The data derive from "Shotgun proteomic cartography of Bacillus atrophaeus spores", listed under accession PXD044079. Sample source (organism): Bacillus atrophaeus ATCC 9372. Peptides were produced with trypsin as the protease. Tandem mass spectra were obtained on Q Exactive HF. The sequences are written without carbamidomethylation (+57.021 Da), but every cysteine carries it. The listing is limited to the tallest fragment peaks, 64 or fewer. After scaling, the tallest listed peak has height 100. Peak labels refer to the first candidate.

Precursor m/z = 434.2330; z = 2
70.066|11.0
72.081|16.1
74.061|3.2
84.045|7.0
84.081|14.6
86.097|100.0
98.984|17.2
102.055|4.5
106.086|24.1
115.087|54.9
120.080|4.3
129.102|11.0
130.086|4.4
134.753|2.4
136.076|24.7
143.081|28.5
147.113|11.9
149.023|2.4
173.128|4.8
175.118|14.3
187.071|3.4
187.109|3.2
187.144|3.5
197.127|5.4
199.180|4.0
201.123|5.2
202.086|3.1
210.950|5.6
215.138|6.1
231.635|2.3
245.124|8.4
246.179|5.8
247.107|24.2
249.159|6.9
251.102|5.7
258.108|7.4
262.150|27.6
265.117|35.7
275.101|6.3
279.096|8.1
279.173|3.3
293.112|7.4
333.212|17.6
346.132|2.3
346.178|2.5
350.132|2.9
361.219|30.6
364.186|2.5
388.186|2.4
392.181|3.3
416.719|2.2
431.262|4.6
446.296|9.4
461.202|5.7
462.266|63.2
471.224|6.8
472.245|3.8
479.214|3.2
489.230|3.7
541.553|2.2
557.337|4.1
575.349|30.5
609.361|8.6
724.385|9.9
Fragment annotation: y1 = 175.118 | y2 = 262.150 | y3 = 361.219 | y4 = 462.266 | y4^2 = 231.635 | y5 = 575.349 | b2 = 293.112 | y2-NH3 = 245.124 | y5-H2O = 557.337 | y5-H2O^2 = 279.173 | b2-H2O = 275.101 | b3-H2O = 388.186 | b4-H2O = 489.230 | a1 = 102.055 | a2 = 265.117 | internal TV-CO = 173.128 | internal VS = 187.109 | internal LT-CO = 187.144 | internal LT-H2O = 197.127 | internal TV = 201.123 | internal LT = 215.138 | Imm-V = 72.081 | Imm-T = 74.061 | Imm-E-H2O = 84.045 | Imm-L/I = 86.097 | Imm-Y = 136.076
Candidate peptides:
- EYLTVSR (0.99)
Probably mixed in: AADYISVK (2+), giving b2 = 143.081 | y1 = 147.113 | y2 = 246.179 | b3 = 258.108 | y3 = 333.212 | y4 = 446.296 | y5 = 609.361 | y6 = 724.385